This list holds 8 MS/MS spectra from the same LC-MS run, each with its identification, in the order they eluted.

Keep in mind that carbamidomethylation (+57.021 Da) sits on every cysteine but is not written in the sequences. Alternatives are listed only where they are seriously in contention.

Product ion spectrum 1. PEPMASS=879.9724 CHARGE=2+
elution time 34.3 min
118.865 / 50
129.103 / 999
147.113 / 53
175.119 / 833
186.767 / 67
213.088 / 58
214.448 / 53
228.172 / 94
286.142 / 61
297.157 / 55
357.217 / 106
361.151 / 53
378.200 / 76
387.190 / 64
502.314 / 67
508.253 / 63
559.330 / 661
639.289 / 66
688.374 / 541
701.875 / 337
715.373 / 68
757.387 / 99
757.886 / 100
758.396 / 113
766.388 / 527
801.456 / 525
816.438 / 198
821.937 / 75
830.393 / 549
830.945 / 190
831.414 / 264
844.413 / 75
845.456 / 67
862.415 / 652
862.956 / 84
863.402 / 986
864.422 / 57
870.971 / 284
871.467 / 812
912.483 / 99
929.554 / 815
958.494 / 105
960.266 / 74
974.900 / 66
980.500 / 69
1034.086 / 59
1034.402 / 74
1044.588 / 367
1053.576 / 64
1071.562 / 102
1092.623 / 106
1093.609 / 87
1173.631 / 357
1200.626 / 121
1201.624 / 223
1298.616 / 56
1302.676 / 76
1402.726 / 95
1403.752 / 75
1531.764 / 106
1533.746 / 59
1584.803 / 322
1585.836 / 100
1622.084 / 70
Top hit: VKETQEDKLEGGAAKR
ID confidence: 98%
Alternative assignments: none close
Calculated mass: 1757.9272 Da; Intensity explained: 59%; Bonds covered: 10 of 15; Organism: Homo sapiens
Fragment matches: y1 = 175.119; y9 = 929.554; p-NH3++ = 871.467; y6 = 559.330; b7 = 830.393; y7 = 688.374; y14++ = 766.388; y8 = 801.456; y10 = 1044.588; y11 = 1173.631; y13++ = 701.875; b15 = 1584.803; p-H2O++ = 870.971; b10 = 1200.626; b3 = 357.217; y14 = 1531.764; b8 = 958.494; b9 = 1071.562; y14-NH3++ = 757.886; y14-H2O++ = 757.387; y13 = 1402.726; b2 = 228.172; y15-NH3++ = 821.937; b6 = 715.373; y5 = 502.314; b9-H2O = 1053.576

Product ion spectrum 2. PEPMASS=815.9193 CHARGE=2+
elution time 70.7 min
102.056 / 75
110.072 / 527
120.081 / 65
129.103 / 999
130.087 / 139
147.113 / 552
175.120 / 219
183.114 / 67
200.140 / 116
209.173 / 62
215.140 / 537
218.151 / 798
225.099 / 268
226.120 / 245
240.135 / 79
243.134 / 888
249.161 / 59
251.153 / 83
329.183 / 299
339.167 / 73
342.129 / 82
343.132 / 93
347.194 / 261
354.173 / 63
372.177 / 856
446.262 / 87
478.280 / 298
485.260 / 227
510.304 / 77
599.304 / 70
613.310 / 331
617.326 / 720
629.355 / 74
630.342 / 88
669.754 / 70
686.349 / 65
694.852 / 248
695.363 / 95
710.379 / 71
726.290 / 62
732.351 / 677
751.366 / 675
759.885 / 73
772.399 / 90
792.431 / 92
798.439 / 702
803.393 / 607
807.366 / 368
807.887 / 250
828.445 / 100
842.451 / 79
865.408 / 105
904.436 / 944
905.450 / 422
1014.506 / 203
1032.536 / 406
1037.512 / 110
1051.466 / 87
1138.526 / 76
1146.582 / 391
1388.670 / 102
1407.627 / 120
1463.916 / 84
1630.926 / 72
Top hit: IEELNKTAN[+0.9840]GNVEAK
ID confidence: 99%
Alternative assignments: none close
Calculated mass: 1629.8210 Da; Intensity explained: 62%; Bonds covered: 12 of 14
Fragment matches: y1-H2O = 129.103; y9 = 904.436; b2 = 243.134; b3 = 372.177; y2 = 218.151; y6 = 617.326; y7 = 732.351; y8 = 803.393; y1 = 147.113; a2 = 215.140; y10 = 1032.536; y11 = 1146.582; y3-H2O = 329.183; y3 = 347.194; y13++ = 694.852; b4 = 485.260; b9 = 1014.506; y1-NH3 = 130.087; y2-H2O = 200.140; b7 = 828.445; y12++ = 630.342; y4 = 446.262; immonium E = 102.056; b6-NH3 = 710.379; b5 = 599.304; y13-NH3++ = 686.349; b3-H2O = 354.173

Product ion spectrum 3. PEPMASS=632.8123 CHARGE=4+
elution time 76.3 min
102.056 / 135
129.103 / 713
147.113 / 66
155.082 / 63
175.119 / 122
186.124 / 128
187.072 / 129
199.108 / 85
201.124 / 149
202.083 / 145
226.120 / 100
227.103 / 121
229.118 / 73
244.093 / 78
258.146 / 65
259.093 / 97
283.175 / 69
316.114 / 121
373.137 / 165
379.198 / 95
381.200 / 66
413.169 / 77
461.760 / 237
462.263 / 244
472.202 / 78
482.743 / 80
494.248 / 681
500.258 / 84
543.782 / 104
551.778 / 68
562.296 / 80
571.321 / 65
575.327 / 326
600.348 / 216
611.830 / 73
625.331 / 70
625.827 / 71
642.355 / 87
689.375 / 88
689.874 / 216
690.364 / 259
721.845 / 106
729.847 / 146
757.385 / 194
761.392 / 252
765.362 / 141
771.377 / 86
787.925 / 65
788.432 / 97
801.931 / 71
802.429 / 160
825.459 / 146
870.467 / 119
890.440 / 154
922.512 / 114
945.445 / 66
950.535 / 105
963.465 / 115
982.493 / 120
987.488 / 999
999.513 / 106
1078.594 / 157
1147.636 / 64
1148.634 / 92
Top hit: KKGQEADLEAGGEEVPEAN[+0.9840]GSAGKR
ID confidence: 99%
Alternative assignments: none close
Calculated mass: 2527.2150 Da; Intensity explained: 64%; Bonds covered: 13 of 24; Organism: Homo sapiens
Fragment matches: y10 = 987.488; b2++ = 129.103; y10++ = 494.248; y6 = 575.327; y8 = 761.392; b7 = 757.385; int(GGEE) = 373.137; y9 = 890.440; int(DL-CO) = 201.124; y15++ = 729.847; y16++ = 765.362; immonium E = 102.056; int(AD) = 187.072; int(KG) = 186.124; y1 = 175.119; int(EAD) = 316.114; int(PE) = 227.103; b9-NH3 = 982.493; b8 = 870.467; b14++ = 721.845; b9 = 999.513; y11++ = 543.782; int(EE) = 259.093; b7++ = 379.198; b6 = 642.355; b15++ = 771.377; int(PE-CO) = 199.108; b9++ = 500.258; int(GGE) = 244.093; int(PEAN[+0.9840]) = 413.169; int(DL) = 229.118; b6-NH3 = 625.331; y8++ = 381.200; b5 = 571.321

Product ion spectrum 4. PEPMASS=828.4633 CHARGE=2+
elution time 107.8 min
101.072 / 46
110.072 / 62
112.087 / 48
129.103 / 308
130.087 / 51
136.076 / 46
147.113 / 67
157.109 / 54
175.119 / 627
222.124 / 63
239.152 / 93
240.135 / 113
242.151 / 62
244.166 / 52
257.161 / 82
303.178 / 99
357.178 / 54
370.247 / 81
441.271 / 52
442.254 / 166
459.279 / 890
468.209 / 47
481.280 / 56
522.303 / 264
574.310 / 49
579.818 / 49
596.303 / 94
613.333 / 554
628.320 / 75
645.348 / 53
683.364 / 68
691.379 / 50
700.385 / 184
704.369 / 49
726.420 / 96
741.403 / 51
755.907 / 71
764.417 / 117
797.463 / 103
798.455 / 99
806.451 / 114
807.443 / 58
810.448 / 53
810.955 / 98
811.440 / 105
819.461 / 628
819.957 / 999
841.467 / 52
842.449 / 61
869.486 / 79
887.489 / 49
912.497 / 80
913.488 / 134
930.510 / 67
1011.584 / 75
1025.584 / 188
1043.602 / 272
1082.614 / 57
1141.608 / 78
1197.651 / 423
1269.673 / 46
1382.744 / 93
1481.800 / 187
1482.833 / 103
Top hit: KQLQDIATLADQRR
ID confidence: 99%
Alternative assignments: none close
Calculated mass: 1654.9115 Da; Intensity explained: 82%; Bonds covered: 11 of 13; Organism: Homo sapiens
Fragment matches: p-NH3++ = 819.957; y3 = 459.279; p-H2O++ = 819.461; y1 = 175.119; b5 = 613.333; b11 = 1197.651; y9 = 1043.602; y9++ = 522.303; y9-H2O = 1025.584; b13 = 1481.800; y12++ = 700.385; y3-NH3 = 442.254; y8-NH3 = 913.488; y13++ = 764.417; b2-NH3 = 240.135; b7 = 797.463; b6 = 726.420; b5-NH3 = 596.303; y12-NH3 = 1382.744; b2-H2O = 239.152; b2 = 257.161; b3 = 370.247; y8-H2O = 912.497; y10-NH3 = 1141.608; b9 = 1011.584; y5-NH3 = 628.320; y13-NH3++ = 755.907; y8 = 930.510; int(QL) = 242.151; y7-NH3 = 842.449; b10 = 1082.614; b4-NH3 = 481.280; y1-H2O = 157.109; int(LQD) = 357.178; y5 = 645.348; y7-H2O = 841.467; y3-H2O = 441.271; b13++ = 741.403; y12-H2O++ = 691.379; y10++ = 579.818; y4 = 574.310; immonium R-NH3 = 112.087; y11-NH3 = 1269.673; immonium Q = 101.072

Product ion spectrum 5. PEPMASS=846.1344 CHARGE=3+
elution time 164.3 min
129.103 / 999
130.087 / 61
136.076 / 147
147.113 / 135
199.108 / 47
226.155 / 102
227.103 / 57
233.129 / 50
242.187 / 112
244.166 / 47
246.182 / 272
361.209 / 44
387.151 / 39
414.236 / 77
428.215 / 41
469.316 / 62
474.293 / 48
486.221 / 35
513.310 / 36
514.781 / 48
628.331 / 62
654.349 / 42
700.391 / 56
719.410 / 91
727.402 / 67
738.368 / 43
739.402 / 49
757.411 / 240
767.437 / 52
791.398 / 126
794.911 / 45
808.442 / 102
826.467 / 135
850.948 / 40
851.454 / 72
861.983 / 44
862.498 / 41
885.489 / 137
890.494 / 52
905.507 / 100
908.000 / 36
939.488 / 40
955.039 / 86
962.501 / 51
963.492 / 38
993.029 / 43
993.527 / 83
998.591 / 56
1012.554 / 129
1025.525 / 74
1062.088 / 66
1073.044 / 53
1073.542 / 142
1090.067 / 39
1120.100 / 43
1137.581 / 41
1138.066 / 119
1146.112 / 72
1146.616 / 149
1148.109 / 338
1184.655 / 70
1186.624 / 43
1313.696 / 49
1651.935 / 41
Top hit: IKGDVDVSAPKLEGELKGPELDVK
ID confidence: 99%
Alternative assignments: none close
Calculated mass: 2535.3796 Da; Intensity explained: 67%; Bonds covered: 17 of 23; Organism: Homo sapiens
Fragment matches: y1-H2O = 129.103; y22++ = 1148.109; y2 = 246.182; y7 = 757.411; b22++ isotope = 1146.616; y15++ = 826.467; y1 = 147.113; y19++ = 1012.554; b2 = 242.187; y23+++ = 808.442; int(PK) = 226.155; y17++ = 905.507; y18++ = 955.039; b4 = 414.236; b22++ = 1146.112; y11 = 1184.655; b7 = 727.402; y20++ = 1062.088; b6 = 628.331; y1-NH3 = 130.087; int(PE) = 227.103; y9 = 998.591; y6 = 700.391; b17++ = 890.494; y12 = 1313.696; y7-H2O = 739.402; y4 = 474.293; b4-NH3++ = 199.108; y16++ = 861.983; y3 = 361.209; int(PKLEGE) = 654.349; y15 = 1651.935; int(GDVD) = 387.151

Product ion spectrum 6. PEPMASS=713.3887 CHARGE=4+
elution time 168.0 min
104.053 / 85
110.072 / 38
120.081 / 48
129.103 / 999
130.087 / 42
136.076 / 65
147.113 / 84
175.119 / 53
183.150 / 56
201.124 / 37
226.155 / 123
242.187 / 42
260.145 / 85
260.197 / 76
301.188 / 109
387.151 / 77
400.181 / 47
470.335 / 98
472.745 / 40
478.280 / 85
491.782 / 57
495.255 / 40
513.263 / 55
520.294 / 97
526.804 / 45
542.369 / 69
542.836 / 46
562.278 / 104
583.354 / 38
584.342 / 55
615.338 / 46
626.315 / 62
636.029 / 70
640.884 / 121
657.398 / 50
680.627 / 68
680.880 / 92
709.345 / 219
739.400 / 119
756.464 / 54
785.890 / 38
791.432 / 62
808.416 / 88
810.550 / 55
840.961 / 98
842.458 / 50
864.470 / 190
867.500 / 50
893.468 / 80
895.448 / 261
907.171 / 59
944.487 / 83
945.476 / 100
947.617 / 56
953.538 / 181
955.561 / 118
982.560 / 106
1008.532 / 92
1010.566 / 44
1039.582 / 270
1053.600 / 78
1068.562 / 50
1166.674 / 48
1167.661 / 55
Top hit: MKGDVDVSLPKVEGDLKGPEVDIKGPK
ID confidence: 99%
Alternative assignments: none close
Calculated mass: 2849.5208 Da; Intensity explained: 59%; Bonds covered: 15 of 26; Organism: Homo sapiens
Fragment matches: y1-H2O = 129.103; y10 = 1039.582; y25+++ = 864.470; y18++ = 953.538; y2-H2O = 226.155; y12++ = 640.884; y3 = 301.188; y9 = 982.560; b9 = 945.476; y16++ = 840.961; y10++ = 520.294; y26++++ isotope = 680.880; b2 = 260.145; immonium M = 104.053; y1 = 147.113; y20++ = 1053.600; int(GDVD) = 387.151; y18+++ = 636.029; y5 = 542.369; y26++++ = 680.627; int(PKVEGD) = 626.315; y15++ = 791.432; y26+++ = 907.171; y9++ = 491.782; y11++ = 584.342; y7 = 756.464; y8-H2O = 867.500; y6 = 657.398; y1-NH3 = 130.087; b15++ = 785.890

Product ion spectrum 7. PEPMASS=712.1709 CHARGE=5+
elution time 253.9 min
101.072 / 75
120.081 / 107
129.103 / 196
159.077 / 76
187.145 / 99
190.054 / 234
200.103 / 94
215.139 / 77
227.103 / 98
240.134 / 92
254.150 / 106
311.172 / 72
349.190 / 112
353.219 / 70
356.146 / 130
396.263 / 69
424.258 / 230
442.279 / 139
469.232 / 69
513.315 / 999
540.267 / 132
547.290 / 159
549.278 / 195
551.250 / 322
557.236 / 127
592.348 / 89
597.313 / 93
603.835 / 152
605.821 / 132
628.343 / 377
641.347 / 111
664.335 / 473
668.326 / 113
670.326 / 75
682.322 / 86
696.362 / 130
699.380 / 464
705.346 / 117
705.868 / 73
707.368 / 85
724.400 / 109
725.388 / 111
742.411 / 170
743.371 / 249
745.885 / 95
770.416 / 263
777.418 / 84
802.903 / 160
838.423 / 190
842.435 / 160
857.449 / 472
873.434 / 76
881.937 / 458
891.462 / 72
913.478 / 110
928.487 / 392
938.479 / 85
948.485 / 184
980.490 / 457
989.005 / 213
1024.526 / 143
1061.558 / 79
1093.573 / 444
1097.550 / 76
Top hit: QSKPVTTPEEIAQVATISANGDKEIGNIISDAMK selected as M+1
ID confidence: 90%
Alternative assignments: none close
Calculated mass: 3554.8138 Da; Intensity explained: 50%; Bonds covered: 18 of 33; Organism: Homo sapiens
Fragment matches: y6 = 664.335; y17++ = 881.937; y19-NH3++ = 980.490; b32+++ = 1093.573; y5 = 551.250; y19++ = 989.005; y1-H2O = 129.103; b10++ = 549.278; y16++ = 838.423; y9 = 948.485; b7 = 742.411; y15++ = 802.903; y20++ = 1024.526; b11++ = 605.821; int(PEEIA) = 540.267; int(PEE) = 356.146; b13-H2O++ = 696.362; int(PEEIAQ) = 668.326; y3 = 349.190; b7-NH3 = 725.388; b7-H2O = 724.400; int(TI-CO) = 187.145; int(PE) = 227.103; y14++ = 745.885; int(AQ) = 200.103; b11-NH3++ = 597.313; y18++ = 938.479; y7 = 777.418; y10 = 1061.558; int(TI) = 215.139; int(SA) = 159.077; b10 = 1097.550; a1 = 101.072; y8 = 891.462; int(PEEI) = 469.232

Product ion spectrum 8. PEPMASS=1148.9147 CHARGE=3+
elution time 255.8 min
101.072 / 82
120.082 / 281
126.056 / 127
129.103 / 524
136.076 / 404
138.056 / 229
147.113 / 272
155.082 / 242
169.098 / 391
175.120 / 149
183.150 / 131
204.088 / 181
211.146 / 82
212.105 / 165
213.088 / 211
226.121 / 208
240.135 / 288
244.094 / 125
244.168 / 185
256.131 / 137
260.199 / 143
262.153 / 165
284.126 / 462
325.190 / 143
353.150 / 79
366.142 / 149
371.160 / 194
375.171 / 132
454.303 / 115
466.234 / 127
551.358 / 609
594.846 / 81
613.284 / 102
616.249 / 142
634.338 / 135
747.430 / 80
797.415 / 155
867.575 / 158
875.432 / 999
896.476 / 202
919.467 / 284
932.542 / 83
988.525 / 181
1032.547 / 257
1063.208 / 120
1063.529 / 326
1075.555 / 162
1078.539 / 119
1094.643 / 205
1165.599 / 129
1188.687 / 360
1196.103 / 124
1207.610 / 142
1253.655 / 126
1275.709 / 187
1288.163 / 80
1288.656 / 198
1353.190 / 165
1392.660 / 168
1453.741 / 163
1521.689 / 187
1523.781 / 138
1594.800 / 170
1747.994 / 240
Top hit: VSAPGESIEALVDVSELKVEADMSLPSMQGDLK
ID confidence: 90%
Alternative assignments: none close
Calculated mass: 3443.7052 Da; Intensity explained: 38%; Bonds covered: 10 of 32; Organism: Homo sapiens
Fragment matches: y8 = 875.432; y1-H2O = 129.103; int(PGE) = 284.126; b2-H2O = 169.098; b3-H2O = 240.135; y1 = 147.113; int(APG) = 226.121; y24++ isotope = 1288.656; int(PGES) = 371.160; y14 = 1521.689; y9 = 988.525; y13 = 1392.660; y10 = 1075.555; y2 = 260.199; int(SAP) = 256.131; y22++ = 1196.103; y30+++ = 1063.208; int(PGESIE) = 613.284; immonium Q = 101.072; y24++ = 1288.163

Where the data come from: Organism: Homo sapiens. Conditions of this sample: material: cell line; strain: PEO1. Proteins were proteolysed with trypsin. Fragmentation type: HCD.